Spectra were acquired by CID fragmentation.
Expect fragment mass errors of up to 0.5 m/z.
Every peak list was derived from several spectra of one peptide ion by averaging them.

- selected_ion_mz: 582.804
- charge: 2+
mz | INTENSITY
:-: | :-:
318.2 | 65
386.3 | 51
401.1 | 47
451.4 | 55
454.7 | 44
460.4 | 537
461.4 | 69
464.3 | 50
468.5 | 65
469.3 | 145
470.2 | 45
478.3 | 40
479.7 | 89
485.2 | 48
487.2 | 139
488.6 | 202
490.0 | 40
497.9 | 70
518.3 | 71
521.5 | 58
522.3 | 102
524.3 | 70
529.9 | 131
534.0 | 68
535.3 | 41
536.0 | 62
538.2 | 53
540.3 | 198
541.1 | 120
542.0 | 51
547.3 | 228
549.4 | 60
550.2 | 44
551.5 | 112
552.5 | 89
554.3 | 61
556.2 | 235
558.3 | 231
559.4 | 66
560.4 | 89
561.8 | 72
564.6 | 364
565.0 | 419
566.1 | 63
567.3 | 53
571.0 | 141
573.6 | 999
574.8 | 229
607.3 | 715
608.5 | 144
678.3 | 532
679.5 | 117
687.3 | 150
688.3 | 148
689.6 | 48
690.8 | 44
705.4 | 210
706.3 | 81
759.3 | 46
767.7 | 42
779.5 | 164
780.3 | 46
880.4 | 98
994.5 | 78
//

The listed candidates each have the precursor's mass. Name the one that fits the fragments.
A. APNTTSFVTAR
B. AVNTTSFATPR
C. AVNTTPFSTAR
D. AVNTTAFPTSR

The answer is D, AVNTTAFPTSR.

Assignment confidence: 99%
Labelled peaks:
386.3 → b4
460.4 → y4
461.4 → y4 M+1
469.3 → b5-H2O
487.2 → b5
540.3 → b6-H2O
547.3 → y10 2+
558.3 → b6
559.4 → b6 M+1
573.6 → precursor-H2O 2+
607.3 → y5
678.3 → y6
687.3 → b7-H2O
705.4 → b7
706.3 → b7 M+1
779.5 → y7
880.4 → y8
994.5 → y9